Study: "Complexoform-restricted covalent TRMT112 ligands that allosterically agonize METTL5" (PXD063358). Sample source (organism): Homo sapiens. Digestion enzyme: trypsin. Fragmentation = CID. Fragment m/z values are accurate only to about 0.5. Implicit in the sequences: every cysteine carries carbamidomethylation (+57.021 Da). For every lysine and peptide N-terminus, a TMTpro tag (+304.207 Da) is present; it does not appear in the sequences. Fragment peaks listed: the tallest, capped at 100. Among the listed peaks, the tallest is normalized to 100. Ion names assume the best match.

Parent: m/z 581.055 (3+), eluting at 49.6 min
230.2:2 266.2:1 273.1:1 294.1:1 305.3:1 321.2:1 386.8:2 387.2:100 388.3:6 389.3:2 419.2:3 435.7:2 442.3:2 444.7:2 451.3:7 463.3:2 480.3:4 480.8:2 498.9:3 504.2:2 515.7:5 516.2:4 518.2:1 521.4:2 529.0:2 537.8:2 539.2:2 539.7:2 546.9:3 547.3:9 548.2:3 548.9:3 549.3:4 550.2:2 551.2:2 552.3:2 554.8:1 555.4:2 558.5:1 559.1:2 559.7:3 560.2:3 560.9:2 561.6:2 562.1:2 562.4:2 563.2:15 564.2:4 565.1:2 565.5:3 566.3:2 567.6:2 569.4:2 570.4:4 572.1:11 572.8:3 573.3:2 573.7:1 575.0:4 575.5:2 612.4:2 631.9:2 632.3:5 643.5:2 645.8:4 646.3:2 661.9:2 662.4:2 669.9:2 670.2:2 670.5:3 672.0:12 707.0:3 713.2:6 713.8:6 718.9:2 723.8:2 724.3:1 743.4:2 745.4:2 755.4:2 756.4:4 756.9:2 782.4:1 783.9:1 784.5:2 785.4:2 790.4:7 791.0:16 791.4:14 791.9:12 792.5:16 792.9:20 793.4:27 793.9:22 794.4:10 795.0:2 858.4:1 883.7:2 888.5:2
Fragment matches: 451.3 (y1 +K); 883.7 (y2 +K); 419.2 (b1 +N); 632.3 (b3 +VN); 745.4 (b4 +L)
Candidates, best first:
1) NVNLIKK - strong, 90%
PTMs: only the fixed ones
Molecular formula: C61[13C]21H144N14[15N]6O19
Calculated mass: 1740.1443 Da
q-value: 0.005
Protein: WD repeat-containing protein 43 (WDR43, Q15061)
Organism: Homo sapiens
Observed mass: 1740.143 Da
Residues whose order the peaks leave open: V2-N3